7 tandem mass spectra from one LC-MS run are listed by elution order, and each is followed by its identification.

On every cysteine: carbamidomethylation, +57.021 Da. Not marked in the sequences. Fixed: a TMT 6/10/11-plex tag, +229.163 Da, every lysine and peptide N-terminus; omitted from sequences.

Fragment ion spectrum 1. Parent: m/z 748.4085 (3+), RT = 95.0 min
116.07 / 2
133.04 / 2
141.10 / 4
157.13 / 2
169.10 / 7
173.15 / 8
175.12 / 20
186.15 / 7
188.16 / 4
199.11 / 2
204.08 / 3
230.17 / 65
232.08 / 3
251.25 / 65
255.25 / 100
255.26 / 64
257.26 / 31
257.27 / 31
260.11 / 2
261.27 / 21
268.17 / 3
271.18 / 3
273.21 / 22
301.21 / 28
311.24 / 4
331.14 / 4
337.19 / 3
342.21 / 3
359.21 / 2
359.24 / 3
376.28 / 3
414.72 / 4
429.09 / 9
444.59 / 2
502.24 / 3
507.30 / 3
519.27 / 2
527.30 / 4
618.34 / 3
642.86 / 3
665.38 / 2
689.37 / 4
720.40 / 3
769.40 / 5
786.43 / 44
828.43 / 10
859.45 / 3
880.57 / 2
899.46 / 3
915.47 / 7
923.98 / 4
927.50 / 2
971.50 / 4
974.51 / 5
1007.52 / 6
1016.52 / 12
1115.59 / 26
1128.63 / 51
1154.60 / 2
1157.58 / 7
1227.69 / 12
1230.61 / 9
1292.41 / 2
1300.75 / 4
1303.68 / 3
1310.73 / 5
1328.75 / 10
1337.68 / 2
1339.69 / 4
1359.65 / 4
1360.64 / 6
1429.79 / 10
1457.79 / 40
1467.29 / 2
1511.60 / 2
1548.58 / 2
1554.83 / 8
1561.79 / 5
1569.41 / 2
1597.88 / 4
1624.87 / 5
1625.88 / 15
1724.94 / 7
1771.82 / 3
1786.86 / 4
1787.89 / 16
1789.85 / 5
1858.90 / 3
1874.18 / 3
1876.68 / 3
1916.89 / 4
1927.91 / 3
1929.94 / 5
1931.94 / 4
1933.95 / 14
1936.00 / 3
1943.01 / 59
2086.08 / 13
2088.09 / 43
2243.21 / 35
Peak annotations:
- y1 +R, 175.12
- y3 +AL, 359.24
- y4 +C, 519.27
- y5 +V, 618.34
- y6 +A, 689.37
- y7 +P, 786.43
- y8 +E, 915.47
- y9 +T, 1016.52
- y10 +V, 1115.59
- y11 +D, 1230.61
- y12 +E, 1359.65
- y15 +PEK, 1943.01
- b1 +A, 301.21
- b3 +PE, 527.30
- b5++ +KE, 507.30
- b6 +D, 1128.63
- b7 +V, 1227.69
- b8 +T, 1328.75
- b9 +E, 1457.79
- b10 +P, 1554.83
- b11 +A, 1625.88
- b12 +V, 1724.94
- y2-NH3, 271.18
- y3-NH3, 342.21
- y4-NH3, 502.24
- y7-NH3, 769.40
- b8-H2O, 1310.73
- b9-H2O++, 720.40
- a1, 273.21
- a8, 1300.75
- a9, 1429.79
- a11, 1597.88
- precursor, 2243.21
- internal PAV, 268.17
- internal AVC, 331.14
- internal PEKED, 828.43
- internal PEKEDV, 927.50
- imm(C(cam)), 133.04
- whole tag, 230.17
Likeliest peptide: APEKEDVTEPAVCALR - near certain
Modifications: only the fixed ones

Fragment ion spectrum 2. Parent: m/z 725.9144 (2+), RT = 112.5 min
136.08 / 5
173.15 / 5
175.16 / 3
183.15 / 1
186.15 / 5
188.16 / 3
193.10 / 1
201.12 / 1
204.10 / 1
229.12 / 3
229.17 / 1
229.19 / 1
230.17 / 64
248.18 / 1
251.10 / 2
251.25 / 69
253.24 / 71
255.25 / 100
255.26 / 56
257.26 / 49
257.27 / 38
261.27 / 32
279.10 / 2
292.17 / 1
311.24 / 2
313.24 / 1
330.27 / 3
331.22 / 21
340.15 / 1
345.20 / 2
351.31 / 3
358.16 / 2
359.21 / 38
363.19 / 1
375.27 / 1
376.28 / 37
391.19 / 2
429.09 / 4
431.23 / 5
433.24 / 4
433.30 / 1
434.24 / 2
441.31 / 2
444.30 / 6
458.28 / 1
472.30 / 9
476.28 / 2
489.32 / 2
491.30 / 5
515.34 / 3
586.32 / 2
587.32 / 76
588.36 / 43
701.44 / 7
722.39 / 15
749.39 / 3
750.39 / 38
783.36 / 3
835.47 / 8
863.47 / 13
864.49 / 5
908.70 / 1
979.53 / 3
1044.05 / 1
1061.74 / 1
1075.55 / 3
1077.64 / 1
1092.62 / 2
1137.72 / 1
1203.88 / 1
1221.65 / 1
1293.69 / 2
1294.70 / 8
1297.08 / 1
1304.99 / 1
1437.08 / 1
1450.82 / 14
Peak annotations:
- y1 +K, 376.28
- y2 +D, 491.30
- y3 +P, 588.36
- y4 +L, 701.44
- y6 +DY, 979.53
- y7 +I, 1092.62
- b1 +E, 359.21
- b2 +I, 472.30
- b3 +D, 587.32
- b4 +Y, 750.39
- b5 +L, 863.47
- b7 +PD, 1075.55
- a1, 331.22
- a2, 444.30
- a4, 722.39
- a5, 835.47
- precursor, 1450.82
- imm(Y), 136.08
- whole tag, 230.17
Likeliest peptide: EIDYLPDK - near certain
Modifications: only the fixed ones

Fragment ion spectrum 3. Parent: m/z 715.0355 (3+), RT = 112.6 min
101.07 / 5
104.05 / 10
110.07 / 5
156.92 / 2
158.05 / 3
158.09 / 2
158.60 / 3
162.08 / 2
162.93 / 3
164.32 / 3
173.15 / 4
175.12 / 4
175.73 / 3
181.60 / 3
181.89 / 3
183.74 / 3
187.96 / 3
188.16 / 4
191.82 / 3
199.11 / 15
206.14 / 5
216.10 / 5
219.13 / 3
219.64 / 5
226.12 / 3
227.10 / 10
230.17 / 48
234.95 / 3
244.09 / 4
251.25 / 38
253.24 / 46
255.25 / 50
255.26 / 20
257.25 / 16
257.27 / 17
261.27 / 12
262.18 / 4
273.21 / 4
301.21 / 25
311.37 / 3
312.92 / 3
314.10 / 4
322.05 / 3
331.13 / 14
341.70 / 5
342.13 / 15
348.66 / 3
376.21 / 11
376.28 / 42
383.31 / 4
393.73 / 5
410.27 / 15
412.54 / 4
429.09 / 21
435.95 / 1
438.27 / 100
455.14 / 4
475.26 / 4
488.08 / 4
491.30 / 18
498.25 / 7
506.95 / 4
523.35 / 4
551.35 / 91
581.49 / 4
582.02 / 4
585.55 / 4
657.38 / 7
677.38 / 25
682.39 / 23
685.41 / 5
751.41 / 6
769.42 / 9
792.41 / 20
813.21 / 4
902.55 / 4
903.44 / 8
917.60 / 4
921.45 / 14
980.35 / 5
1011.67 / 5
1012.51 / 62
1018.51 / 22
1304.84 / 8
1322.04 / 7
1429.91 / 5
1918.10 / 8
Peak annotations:
- y1 +K, 376.28
- y2 +D, 491.30
- y3 +W, 677.38
- y4 +D, 792.41
- y5 +E, 921.45
- y6 +P, 1018.51
- b1 +A, 301.21
- b2 +H, 438.27
- b2++, 219.64
- b3 +L, 551.35
- b4 +M, 682.39
- b4++, 341.70
- b5 +S, 769.42
- b7 +QD, 1012.51
- y5-H2O, 903.44
- b5-H2O, 751.41
- b5-H2O++, 376.21
- b7-NH3++, 498.25
- a1, 273.21
- a2, 410.27
- a3, 523.35
- internal PE-CO, 199.11
- internal SQ, 216.10
- internal PE, 227.10
- internal QD, 244.09
- internal SQD, 331.13
- internal PED, 342.13
- imm(Q), 101.07
- imm(M), 104.05
- imm(H), 110.07
- whole tag, 230.17
Likeliest peptide: AHLMSQDIPEDWDK - near certain
Modifications: only the fixed ones

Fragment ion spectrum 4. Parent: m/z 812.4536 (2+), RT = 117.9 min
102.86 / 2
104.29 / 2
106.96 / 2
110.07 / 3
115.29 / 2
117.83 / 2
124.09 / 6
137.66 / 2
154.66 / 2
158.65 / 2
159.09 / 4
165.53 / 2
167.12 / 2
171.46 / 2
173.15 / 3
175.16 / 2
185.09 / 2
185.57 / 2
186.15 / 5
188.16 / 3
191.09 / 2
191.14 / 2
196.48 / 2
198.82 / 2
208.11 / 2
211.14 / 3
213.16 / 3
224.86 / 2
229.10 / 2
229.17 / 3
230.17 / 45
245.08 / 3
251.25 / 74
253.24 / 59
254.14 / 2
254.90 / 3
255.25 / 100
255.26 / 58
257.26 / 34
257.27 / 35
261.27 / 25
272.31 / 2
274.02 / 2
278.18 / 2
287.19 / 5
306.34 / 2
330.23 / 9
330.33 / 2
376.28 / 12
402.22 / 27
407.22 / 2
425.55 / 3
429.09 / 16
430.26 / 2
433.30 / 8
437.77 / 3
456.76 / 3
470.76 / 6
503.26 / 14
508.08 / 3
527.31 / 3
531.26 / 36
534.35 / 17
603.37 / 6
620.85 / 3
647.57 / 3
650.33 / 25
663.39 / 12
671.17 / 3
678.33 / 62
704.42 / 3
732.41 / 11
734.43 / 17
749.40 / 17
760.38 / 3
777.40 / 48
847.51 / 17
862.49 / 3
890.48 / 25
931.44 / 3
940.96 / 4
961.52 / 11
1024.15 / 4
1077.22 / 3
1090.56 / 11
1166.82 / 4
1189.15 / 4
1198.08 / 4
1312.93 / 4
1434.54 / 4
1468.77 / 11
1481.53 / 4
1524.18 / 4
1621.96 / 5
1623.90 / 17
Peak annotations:
- y1 +K, 376.28
- y2 +G, 433.30
- y3 +T, 534.35
- y4 +E, 663.39
- y5 +A, 734.43
- y6 +L, 847.51
- b1 +G, 287.19
- b2 +D, 402.22
- b3 +E, 531.26
- b4 +F, 678.33
- b5 +V, 777.40
- b6 +L, 890.48
- b7 +A, 961.52
- b8 +E, 1090.56
- a3, 503.26
- a4, 650.33
- a5, 749.40
- a6, 862.49
- precursor, 1623.90
- whole tag, 230.17
Likeliest peptide: GDEFVLAETGK - near certain
Modifications: only the fixed ones

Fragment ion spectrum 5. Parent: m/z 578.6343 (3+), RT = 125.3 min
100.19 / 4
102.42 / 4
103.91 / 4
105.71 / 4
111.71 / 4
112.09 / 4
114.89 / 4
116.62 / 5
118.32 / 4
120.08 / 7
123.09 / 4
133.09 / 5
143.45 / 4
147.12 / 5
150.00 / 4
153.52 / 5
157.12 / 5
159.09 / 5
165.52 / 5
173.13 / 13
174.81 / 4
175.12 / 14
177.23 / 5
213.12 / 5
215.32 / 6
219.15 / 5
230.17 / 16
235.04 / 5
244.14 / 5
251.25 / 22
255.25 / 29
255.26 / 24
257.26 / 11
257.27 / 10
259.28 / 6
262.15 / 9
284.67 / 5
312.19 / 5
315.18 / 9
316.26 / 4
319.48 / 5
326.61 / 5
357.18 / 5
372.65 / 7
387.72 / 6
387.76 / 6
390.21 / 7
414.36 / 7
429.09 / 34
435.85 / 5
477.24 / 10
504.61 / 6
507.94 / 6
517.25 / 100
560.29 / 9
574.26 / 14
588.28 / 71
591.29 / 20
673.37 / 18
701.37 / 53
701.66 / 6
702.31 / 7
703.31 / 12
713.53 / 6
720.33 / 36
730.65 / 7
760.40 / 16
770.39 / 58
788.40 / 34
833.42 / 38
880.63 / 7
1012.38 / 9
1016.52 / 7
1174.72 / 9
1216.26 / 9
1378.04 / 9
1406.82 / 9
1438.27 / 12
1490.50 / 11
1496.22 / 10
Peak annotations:
- y1 +R, 175.12
- y2 +S, 262.15
- y3 +Q, 390.21
- y4 +S, 477.24
- y5 +N, 591.29
- y6 +E, 720.33
- y7 +L, 833.42
- b3 +GDD, 517.25
- b4 +A, 588.28
- b5 +L, 701.37
- b6 +S, 788.40
- y2-H2O, 244.14
- y5-NH3, 574.26
- y6-H2O, 702.31
- y6-NH3, 703.31
- b6-H2O, 770.39
- a4, 560.29
- a5, 673.37
- a6, 760.40
- internal LEN, 357.18
- imm(R-NH3), 112.09
- whole tag, 230.17
Likeliest peptide: GDDALSILENSQSR - near certain
Modifications: only the fixed ones

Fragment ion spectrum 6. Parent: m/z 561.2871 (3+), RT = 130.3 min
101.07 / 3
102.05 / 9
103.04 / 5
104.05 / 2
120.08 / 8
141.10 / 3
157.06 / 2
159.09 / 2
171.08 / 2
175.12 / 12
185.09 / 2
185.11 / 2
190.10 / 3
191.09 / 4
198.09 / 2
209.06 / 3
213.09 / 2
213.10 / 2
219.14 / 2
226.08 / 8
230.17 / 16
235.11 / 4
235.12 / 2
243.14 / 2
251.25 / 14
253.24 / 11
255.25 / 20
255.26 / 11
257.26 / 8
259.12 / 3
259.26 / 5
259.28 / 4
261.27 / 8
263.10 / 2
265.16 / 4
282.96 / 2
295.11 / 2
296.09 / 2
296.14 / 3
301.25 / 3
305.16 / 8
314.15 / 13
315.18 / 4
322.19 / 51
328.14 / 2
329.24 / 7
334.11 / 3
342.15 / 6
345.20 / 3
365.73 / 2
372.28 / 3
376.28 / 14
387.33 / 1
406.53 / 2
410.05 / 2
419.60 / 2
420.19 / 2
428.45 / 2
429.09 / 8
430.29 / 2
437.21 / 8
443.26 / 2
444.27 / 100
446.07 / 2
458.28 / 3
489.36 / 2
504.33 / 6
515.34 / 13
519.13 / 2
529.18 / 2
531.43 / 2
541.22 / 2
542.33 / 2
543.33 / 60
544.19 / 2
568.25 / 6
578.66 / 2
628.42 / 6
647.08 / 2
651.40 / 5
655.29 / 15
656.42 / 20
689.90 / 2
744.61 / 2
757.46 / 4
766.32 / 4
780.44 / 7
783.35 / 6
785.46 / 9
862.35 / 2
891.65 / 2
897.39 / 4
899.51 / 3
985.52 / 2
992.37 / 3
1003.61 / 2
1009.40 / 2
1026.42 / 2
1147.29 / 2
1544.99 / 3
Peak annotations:
- y1 +R, 175.12
- y2 +F, 322.19
- y3 +D, 437.21
- y4 +M, 568.25
- y5 +S, 655.29
- y6 +Q, 783.35
- y7 +N, 897.39
- y8 +E, 1026.42
- b1 +V, 329.24
- b2 +D, 444.27
- b3 +V, 543.33
- b4 +L, 656.42
- b5 +E, 785.46
- b6 +N, 899.51
- y2-NH3, 305.16
- y3-NH3, 420.19
- y6-NH3, 766.32
- y8-NH3, 1009.40
- a1, 301.25
- a3, 515.34
- a4, 628.42
- a5, 757.46
- internal DF-CO, 235.11
- internal LE, 243.14
- internal DF, 263.10
- internal SMD, 334.11
- imm(Q), 101.07
- imm(E), 102.05
- imm(M), 104.05
- imm(F), 120.08
- whole tag, 230.17
Likeliest peptide: VDVLENQSMDFR - near certain
Modifications: only the fixed ones

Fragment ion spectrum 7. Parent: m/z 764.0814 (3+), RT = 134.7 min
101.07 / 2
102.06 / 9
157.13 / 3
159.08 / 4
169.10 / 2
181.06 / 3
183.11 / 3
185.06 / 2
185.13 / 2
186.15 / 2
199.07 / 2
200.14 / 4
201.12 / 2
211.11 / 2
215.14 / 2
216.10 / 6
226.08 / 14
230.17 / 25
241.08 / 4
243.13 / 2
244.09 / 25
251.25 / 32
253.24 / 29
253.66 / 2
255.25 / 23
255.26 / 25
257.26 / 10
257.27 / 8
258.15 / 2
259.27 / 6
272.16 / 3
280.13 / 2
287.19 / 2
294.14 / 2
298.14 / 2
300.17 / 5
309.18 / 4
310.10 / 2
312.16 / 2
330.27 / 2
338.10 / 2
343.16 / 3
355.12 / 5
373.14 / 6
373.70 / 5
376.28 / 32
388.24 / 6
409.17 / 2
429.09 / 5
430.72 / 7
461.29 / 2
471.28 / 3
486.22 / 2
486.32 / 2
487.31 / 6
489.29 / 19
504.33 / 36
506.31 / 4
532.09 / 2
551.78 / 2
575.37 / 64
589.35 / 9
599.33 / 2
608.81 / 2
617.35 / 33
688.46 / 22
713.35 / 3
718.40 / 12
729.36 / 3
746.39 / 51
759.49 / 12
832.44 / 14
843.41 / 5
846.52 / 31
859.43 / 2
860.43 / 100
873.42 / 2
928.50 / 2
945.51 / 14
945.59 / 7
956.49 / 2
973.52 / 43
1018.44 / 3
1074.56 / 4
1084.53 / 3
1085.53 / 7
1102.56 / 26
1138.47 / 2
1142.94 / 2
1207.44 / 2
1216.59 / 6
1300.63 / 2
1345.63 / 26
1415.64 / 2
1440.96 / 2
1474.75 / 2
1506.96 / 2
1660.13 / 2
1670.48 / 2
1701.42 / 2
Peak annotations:
- y1 +K, 376.28
- y2 +Q, 504.33
- y3 +A, 575.37
- y4 +I, 688.46
- y5 +A, 759.49
- y6 +S, 846.52
- y7 +V, 945.59
- b1 +G, 287.19
- b2 +T, 388.24
- b3 +T, 489.29
- b4 +Q, 617.35
- b5 +E, 746.39
- b6 +N, 860.43
- b7 +I, 973.52
- b8 +E, 1102.56
- b9 +N, 1216.59
- b10 +E, 1345.63
- y2-H2O, 486.32
- y2-NH3, 487.31
- b3-H2O, 471.28
- b4-H2O, 599.33
- b5-NH3, 729.36
- b6-NH3, 843.41
- b7-NH3, 956.49
- b8-NH3, 1085.53
- a3, 461.29
- a4, 589.35
- a5, 718.40
- a6, 832.44
- a7, 945.51
- a8, 1074.56
- internal AI-CO, 157.13
- internal SA, 159.08
- internal AI, 185.13
- internal IE-CO, 215.14
- internal EN-CO, 216.10
- internal EN-H2O, 226.08
- internal IE, 243.13
- internal EN, 244.09
- internal VSA, 258.15
- internal SAI, 272.16
- internal NEV, 343.16
- internal ENE-H2O, 355.12
- internal ENE, 373.14
- internal ENIE, 486.22
- imm(Q), 101.07
- imm(E), 102.06
- whole tag, 230.17
Likeliest peptide: GTTQENIENEVSAIAQK - near certain
Modifications: only the fixed ones

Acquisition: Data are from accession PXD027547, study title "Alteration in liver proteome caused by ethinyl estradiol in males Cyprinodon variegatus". The sample material stems from Cyprinodon variegatus. Conditions of this sample: run type: fraction series; material: liver; sex: male; TMT mix: 5 ethinyl estradiol 100 ng/L pools and 5 solvent control (DMSO) pools; time: 7 days exposure. The protein sample was treated with trypsin for digestion. Mass spectrometer: LTQ Orbitrap Elite.